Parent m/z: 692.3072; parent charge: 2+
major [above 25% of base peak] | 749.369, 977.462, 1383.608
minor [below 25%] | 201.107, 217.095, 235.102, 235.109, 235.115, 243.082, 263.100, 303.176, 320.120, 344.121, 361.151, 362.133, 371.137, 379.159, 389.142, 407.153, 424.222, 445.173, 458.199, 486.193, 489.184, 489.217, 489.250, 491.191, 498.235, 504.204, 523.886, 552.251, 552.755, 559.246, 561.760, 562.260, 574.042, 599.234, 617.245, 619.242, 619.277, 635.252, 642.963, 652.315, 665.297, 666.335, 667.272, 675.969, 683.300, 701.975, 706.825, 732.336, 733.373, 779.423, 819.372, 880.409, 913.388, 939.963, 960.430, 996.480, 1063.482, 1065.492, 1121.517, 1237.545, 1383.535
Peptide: FDGSPMPYWQR
Match probability: 99%
Other candidates: n/a
Elemental formula: C64H86N16O17S
Theoretical neutral mass: 1382.6078 Da
Cleavages seen: 8 of 10
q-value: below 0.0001
Protein's organism: Akkermansia muciniphila
Precursor neutral mass: 1382.600 Da
Peaks accounted for:
ion	m/z
a2	235.109
b2	263.100
y2	303.176
b3	320.120
a4	379.159
b4-H2O	389.142
b4	407.153
b5-H2O	486.193
y3	489.250
b5	504.204
y9-H2O++	552.251
y9-NH3++	552.755
b6	635.252
y4	652.315
precursor-H2O++	683.300
y5-NH3	732.336
y5	749.369
y6	880.409
y7-NH3	960.430
y7	977.462
y9	1121.517
precursor	1383.608

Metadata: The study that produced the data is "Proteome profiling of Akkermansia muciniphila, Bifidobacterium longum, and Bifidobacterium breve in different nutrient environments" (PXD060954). The origin of the sample is Akkermansia muciniphila ATCC BAA-835. The sample: strain: ATCC BAA-835; treatment: monoculture; medium: BHI base medium; material: cell pellet; time: 24 h. The proteins underwent trypsin digestion. These spectra were measured on timsTOF Pro.